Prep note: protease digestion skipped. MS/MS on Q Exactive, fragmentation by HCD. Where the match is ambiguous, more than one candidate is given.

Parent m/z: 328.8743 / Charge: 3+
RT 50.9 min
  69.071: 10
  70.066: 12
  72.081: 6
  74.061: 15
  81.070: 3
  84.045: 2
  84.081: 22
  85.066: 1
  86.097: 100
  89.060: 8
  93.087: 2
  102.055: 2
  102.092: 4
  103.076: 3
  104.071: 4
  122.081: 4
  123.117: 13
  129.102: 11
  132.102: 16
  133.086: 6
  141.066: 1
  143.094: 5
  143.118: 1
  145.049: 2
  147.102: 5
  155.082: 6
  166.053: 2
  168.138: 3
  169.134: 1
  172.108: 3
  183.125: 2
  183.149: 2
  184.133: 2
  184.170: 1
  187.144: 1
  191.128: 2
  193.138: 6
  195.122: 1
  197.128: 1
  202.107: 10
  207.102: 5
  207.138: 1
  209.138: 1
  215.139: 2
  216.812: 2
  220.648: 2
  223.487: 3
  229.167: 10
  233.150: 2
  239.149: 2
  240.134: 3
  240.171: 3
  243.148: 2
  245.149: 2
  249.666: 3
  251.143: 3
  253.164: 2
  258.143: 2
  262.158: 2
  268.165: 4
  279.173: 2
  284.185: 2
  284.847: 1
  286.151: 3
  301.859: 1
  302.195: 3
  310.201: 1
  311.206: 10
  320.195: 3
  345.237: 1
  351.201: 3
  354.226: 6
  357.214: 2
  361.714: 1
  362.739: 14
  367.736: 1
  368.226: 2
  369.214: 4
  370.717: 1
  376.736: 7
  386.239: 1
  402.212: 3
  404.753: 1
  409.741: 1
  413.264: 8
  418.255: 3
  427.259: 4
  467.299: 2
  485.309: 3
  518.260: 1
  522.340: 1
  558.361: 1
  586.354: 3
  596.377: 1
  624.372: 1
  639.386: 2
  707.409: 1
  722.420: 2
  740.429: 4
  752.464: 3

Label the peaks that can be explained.
132.10 (y1+ +I), 233.15 (y2+ +T), 258.14 (b2+ +KE), 386.24 (b3+ +K), 485.31 (b4+ +V), 639.39 (b6+ +PG), 320.20 (b6++), 752.46 (b7+ +I), 376.74 (b7++), 427.26 (b8++ +T), 215.14 (y2-H2O+), 240.13 (b2-H2O+), 368.23 (b3-H2O+), 369.21 (b3-NH3+), 467.30 (b4-H2O+), 367.74 (b7-H2O++), 418.26 (b8-H2O++), 268.17 (int(PGI)), 357.21 (int(EKV)), 70.07 (imm(P)), 72.08 (imm(V)), 74.06 (imm(T)), 84.05 (imm(E-H2O)), 84.08 (imm(K-NH3)), 86.10 (imm(L/I)), 102.06 (imm(E))

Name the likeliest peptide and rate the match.
* KEKVPGITI	99%

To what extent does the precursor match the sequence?
Referenced to the computed m/z of 328.8745, the error is -0.5 ppm.

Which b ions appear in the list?
b2, b3, b4, b6, b7 and b8.

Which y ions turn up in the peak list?
y1 and y2.

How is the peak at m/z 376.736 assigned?
The peak at m/z 376.736 belongs to b7++, i.e. the first 7 residues (KEKVPGI), charge 2+.